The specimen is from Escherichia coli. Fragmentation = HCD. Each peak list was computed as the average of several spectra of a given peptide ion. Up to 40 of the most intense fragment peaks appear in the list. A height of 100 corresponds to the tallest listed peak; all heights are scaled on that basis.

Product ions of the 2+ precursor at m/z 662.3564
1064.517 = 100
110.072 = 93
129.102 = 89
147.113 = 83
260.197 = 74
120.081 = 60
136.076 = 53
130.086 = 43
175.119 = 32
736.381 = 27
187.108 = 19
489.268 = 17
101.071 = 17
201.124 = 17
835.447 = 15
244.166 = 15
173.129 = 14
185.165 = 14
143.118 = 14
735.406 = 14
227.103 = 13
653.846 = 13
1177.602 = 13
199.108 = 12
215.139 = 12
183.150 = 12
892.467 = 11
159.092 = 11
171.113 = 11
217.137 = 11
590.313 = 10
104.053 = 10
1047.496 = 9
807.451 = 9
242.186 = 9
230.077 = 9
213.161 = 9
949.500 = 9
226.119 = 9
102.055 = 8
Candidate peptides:
#1 RFAVDFVGGDLK, probability 99%
PTMs: none
Elemental formula: C61H94N16O17
Calculated monoisotopic mass: 1322.6983 Da
Source protein: Glucans biosynthesis protein D (mdoD, P40120)
Residues: 454-465
Order not fixed by the main ion series: R1-D5
Interpreted peaks: Imm-F = 120.081, y1-H2O = 129.102, y1-NH3 = 130.086, int. AV-CO = 143.118, y1 = 147.113, int. AV = 171.113, int. GGD = 230.077, y2-H2O = 242.186, y2 = 260.197, y5 = 489.268, prec-NH3++ = 653.846, y7 = 735.406, b6 = 736.381, a7 = 807.451, b7 = 835.447, b8 = 892.467, b9 = 949.500, b10-NH3 = 1047.496, b10 = 1064.517, b11 = 1177.602